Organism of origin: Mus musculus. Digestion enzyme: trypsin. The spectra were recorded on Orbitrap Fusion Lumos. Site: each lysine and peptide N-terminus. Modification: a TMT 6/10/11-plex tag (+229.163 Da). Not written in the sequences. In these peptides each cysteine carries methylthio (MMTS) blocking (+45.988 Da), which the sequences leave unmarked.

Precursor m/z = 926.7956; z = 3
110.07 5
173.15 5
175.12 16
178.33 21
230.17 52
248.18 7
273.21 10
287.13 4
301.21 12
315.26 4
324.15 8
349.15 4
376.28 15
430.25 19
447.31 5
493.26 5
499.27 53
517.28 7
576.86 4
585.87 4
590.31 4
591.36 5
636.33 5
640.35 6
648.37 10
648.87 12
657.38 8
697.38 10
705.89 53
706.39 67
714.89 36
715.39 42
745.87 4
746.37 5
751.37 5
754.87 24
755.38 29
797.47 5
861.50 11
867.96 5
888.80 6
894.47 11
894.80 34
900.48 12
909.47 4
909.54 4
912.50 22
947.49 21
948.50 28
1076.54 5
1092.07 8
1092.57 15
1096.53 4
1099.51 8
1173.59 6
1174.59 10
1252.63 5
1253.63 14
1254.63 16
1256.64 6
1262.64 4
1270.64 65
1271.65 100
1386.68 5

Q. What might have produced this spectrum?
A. AES(ph)PKQVDDPPEPVYANVER [0.99]

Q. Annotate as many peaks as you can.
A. y1 at 175.12, y6 at 751.37, y8 at 947.49, y9 at 1076.54, y10 at 1173.59, y11 at 1270.64, b1 at 301.21, b2 at 430.25, b6++ at 590.31, b9++ at 754.87, y2-NH3 at 287.13, y11-H2O at 1252.63, b3-H3PO4 at 499.27, b8-H3PO4++ at 648.37, b9-H3PO4++ at 705.89, b9-H2O++ at 745.87, b9-NH3++ at 746.37, a1 at 273.21, int(PPE) at 324.15, int(YAN) at 349.15, int(PKQVD) at 797.47, int(PKQVDD) at 912.50, intact tag at 230.17, b8-H3PO4++ iso1 at 648.87, b9-H3PO4++ iso1 at 706.39, b9++ iso1 at 755.38, y11 iso1 at 1271.65

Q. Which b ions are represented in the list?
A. b1, b2, b6 and b9.

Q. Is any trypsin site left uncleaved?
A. It contains 1, located after K5.

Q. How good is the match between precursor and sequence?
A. The error is -1.0 ppm, given a calculated m/z of 926.7966.

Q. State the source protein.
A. Rho GTPase-activating protein 27 (Arhgap27, A2AB59), residues 213 to 232.